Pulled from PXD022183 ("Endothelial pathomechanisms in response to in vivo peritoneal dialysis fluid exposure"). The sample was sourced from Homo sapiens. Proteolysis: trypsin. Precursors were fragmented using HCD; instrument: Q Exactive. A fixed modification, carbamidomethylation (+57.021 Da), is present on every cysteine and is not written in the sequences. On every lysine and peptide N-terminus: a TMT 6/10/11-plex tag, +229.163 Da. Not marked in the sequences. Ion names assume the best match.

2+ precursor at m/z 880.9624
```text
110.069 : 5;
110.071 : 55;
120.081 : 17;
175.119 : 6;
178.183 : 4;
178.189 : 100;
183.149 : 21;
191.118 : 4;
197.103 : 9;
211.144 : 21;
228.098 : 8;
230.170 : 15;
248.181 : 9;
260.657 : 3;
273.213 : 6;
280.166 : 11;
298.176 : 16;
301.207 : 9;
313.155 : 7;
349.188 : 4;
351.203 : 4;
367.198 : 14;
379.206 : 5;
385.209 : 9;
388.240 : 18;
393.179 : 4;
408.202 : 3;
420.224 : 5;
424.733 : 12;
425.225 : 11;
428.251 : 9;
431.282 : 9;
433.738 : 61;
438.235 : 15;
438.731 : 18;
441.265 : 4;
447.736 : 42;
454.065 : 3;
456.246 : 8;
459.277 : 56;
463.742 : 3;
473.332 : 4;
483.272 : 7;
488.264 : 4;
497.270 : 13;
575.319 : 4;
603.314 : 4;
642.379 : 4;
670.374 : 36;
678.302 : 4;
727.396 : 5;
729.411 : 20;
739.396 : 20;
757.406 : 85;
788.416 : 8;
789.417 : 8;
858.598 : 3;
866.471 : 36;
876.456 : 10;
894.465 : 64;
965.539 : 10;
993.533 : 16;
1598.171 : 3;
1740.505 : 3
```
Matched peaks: 313.16 -> y2 | 301.21 -> b1 | 388.24 -> b2 | 459.28 -> b3 | 670.37 -> b5 | 757.41 -> b6 | 894.47 -> b7 | 447.74 -> b7 2+ | 993.53 -> b8 | 497.27 -> b8 2+ | 441.27 -> b3-H2O | 739.40 -> b6-H2O | 876.46 -> b7-H2O | 438.73 -> b7-H2O 2+ | 488.26 -> b8-H2O 2+ | 789.42 -> b14-H2O 2+ | 273.21 -> a1 | 431.28 -> a3 | 642.38 -> a5 | 729.41 -> a6 | 866.47 -> a7 | 965.54 -> a8 | 183.15 -> internal-PL-CO | 211.14 -> internal-PL | 280.17 -> internal-PLS-H2O | 298.18 -> internal-PLS | 385.21 -> internal-PLSS | 393.18 -> internal-SSAF | 456.25 -> internal-PLSSA | 603.31 -> internal-PLSSAF | 110.07 -> imm. H | 120.08 -> imm. F | 230.17 -> tag ion
Ranking:
* ASAPNSHVPLSSAFF - firm
Mods: only the fixed ones; Elemental formula: C78[13C]4H122N19[15N]O23; Calculated mass: 1759.9096 Da; Mass error: +0.4 ppm; Bond coverage: 8 of 14; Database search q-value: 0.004; Protein match: Eosinophil peroxidase (EPX, P11678); Specificity: one end was not made by the enzyme